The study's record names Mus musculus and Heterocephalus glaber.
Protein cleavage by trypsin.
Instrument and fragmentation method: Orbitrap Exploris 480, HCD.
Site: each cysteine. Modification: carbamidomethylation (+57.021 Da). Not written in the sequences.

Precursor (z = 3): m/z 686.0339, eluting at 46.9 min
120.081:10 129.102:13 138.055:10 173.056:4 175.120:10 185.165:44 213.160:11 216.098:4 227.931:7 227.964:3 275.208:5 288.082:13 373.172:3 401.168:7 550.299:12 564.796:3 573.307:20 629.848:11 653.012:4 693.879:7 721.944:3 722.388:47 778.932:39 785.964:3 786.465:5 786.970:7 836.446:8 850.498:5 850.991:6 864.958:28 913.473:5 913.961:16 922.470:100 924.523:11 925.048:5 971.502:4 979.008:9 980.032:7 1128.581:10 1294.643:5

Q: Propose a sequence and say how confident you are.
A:
- VLN[Deamidated]GDLGQLPAGVRDFVER (near certain, 99%)

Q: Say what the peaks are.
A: 120.081 imm(F), 173.056 internal N[Deamidated]G, 175.120 y1, 185.165 a2, 213.160 b2, 288.082 internal N[Deamidated]GD, 401.168 internal LN[Deamidated]GD, 550.299 y4, 564.796 y10-NH3++, 573.307 y10++, 629.848 y11++, 653.012 y18+++, 693.879 y12++, 722.388 y13++, 778.932 y14++, 836.446 y15++, 864.958 y16++, 913.961 y17-NH3++, 922.470 y17++, 979.008 y18++, 1128.581 y10-NH3